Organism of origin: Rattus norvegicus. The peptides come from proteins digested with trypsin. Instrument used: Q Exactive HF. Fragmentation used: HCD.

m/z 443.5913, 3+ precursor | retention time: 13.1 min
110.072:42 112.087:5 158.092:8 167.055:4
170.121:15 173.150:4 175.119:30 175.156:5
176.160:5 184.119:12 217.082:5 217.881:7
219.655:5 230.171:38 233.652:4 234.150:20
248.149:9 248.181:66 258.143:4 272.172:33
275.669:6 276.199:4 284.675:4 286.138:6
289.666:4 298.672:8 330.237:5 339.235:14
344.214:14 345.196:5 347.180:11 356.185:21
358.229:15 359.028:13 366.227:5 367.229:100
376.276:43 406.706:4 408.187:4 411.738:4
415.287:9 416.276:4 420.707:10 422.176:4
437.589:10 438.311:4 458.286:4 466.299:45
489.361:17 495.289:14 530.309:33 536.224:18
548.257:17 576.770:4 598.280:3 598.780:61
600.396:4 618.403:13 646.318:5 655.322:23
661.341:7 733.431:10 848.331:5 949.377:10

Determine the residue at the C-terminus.
K, lysine.

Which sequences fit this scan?
(tmt)-QHTDEIK(tmt)
ID confidence: 0.99
Competing matches: nothing close

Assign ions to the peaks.
110.07 imm. H, 230.17 cleaved tag, 248.15 b2^2+, 289.67 b3-H2O^2+, 298.67 b3^2+, 330.24 a1, 347.18 b4-H2O^2+, 356.19 b4^2+, 358.23 b1, 376.28 y1, 420.71 b5^2+, 437.59 precursor-H2O^3+, 489.36 y2, 495.29 b2, 600.40 y3-H2O, 618.40 y3, 733.43 y4